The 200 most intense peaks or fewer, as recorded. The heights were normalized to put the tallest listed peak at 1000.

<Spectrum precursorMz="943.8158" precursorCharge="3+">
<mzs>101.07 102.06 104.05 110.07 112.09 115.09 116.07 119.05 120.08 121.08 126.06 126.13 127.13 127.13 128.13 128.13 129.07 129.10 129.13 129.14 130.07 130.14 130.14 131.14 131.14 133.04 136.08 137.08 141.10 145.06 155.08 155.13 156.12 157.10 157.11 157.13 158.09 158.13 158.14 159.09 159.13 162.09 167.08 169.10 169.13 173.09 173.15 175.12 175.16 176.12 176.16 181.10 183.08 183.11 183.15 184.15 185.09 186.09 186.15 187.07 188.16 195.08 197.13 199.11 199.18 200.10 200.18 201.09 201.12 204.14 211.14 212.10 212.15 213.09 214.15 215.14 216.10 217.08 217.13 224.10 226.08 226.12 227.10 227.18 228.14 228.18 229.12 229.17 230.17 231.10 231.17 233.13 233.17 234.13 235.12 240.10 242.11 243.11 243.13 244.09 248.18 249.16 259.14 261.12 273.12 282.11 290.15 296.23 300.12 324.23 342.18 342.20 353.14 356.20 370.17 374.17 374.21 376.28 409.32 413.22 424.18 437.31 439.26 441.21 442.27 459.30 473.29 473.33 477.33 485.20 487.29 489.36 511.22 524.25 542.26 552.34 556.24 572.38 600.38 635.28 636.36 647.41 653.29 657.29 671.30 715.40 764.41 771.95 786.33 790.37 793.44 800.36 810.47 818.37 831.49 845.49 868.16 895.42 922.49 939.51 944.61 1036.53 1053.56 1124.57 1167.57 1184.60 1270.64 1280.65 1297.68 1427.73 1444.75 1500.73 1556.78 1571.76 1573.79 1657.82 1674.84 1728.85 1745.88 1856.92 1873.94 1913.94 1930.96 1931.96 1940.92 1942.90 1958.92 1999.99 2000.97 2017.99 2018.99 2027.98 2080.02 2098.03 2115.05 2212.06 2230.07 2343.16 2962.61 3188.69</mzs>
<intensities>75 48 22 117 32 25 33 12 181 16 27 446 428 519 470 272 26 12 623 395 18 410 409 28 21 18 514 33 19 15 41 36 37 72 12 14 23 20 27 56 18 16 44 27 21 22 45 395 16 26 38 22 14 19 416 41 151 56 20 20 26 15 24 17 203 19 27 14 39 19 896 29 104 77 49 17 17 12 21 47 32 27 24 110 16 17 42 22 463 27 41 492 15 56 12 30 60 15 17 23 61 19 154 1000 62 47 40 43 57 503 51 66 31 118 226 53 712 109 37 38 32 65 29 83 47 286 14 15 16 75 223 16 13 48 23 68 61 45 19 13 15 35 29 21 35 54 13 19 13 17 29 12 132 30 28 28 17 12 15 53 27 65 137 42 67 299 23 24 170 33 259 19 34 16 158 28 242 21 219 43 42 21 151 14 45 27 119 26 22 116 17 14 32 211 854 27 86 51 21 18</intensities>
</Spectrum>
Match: YPLIIDPSGQATEFIMNEYK(+229.16)DR
Estimated confidence: very strong, 99%
Modified residues: a TMT 6/10/11-plex tag on K20
Theoretical neutral mass: 2828.4258 Da
Explained intensity: 85%
From protein: Cytoplasmic dynein 1 heavy chain 1 (DYNC1H1, Q14204)
Peaks accounted for: 101.07 = immonium Q, 102.06 = immonium E, 104.05 = immonium M, 112.09 = immonium R-NH3, 120.08 = immonium F, 121.08 = immonium F isotope, 126.13 = tag reporter, 127.13 = tag reporter, 127.13 = tag reporter, 128.13 = tag reporter, 128.13 = tag reporter, 129.13 = tag reporter, 129.14 = tag reporter, 130.14 = tag reporter, 130.14 = tag reporter, 131.14 = tag reporter, 131.14 = tag reporter, 136.08 = immonium Y, 137.08 = immonium Y isotope, 145.06 = SG internal, 155.08 = AT-H2O internal, 157.10 = PS-CO internal, 157.11 = y1-H2O, 158.09 = y1-NH3, 167.08 = PS-H2O internal, 173.09 = AT internal, 175.12 = y1, 176.12 = y1 isotope, 183.15 = PL-CO internal, 184.15 = PL-CO internal isotope, 185.09 = PS internal, 186.09 = GQ internal, 199.18 = LI-CO internal, 200.10 = QA internal, 200.18 = LI-CO internal isotope, 201.12 = ID-CO internal, 211.14 = PL internal, 212.15 = PL internal isotope, 213.09 = DP internal, 216.10 = NE-CO internal, 224.10 = PSG-H2O internal, 226.08 = NE-H2O internal, 227.18 = LI internal, 228.18 = LI internal isotope, 229.12 = ID internal, 230.17 = tag ion, 231.10 = TE internal, 231.17 = tag ion isotope, 233.13 = a2, 234.13 = a2 isotope, 242.11 = PSG internal, 244.09 = NE internal, 261.12 = b2, 273.12 = y2-NH3, 282.11 = DPS-H2O internal, 290.15 = y2, 300.12 = DPS internal, 324.23 = PLI internal, 342.20 = IID internal, 356.20 = b3-H2O, 370.17 = PSGQ internal, 374.21 = b3, 437.31 = PLII internal, 439.26 = IIDP internal, 441.21 = PSGQA internal, 459.30 = a4, 473.29 = K(+229.16)D internal, 487.29 = b4, 542.26 = PSGQAT internal, 552.34 = PLIID internal, 572.38 = a5, 600.38 = b5, 636.36 = YK(+229.16)D internal, 647.41 = y3, 715.40 = b6, 764.41 = NEYK(+229.16) internal, 793.44 = y4-NH3, 810.47 = y4, 922.49 = y5-NH3, 939.51 = y5, 1036.53 = y6-NH3, 1053.56 = y6, 1167.57 = y7-NH3, 1184.60 = y7, 1280.65 = y8-NH3, 1297.68 = y8, 1427.73 = y9-NH3, 1444.75 = y9, 1556.78 = y10-NH3, 1573.79 = y10, 1657.82 = y11-NH3, 1674.84 = y11, 1728.85 = y12-NH3, 1745.88 = y12, 1856.92 = y13-NH3, 1873.94 = y13, 1913.94 = y14-NH3, 1930.96 = y14, 1931.96 = y14 isotope, 1999.99 = y15-H2O, 2017.99 = y15, 2018.99 = y15 isotope, 2098.03 = y16-NH3, 2115.05 = y16, 2212.06 = y17-H2O, 2230.07 = y17, 2343.16 = y18

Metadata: The specimen is from Homo sapiens. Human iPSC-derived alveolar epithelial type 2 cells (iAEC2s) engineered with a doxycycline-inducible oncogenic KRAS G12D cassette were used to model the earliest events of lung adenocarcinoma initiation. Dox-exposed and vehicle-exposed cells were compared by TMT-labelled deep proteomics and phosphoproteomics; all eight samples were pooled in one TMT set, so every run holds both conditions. Experimental condition: strain: iPSC line with NKX2-1 GFP and SFTPC tdTomato reporters; material: iPSC-derived alveolar epithelial type 2 cells; genotype: doxycycline-inducible KRAS G12D in AAVS1; extract: whole proteome; tmt mix: doxycycline vs vehicle. The protease used was trypsin. The instrument in this experiment was Q Exactive HF-X. The software merged each recognised isotope cluster into one peak at charge 1.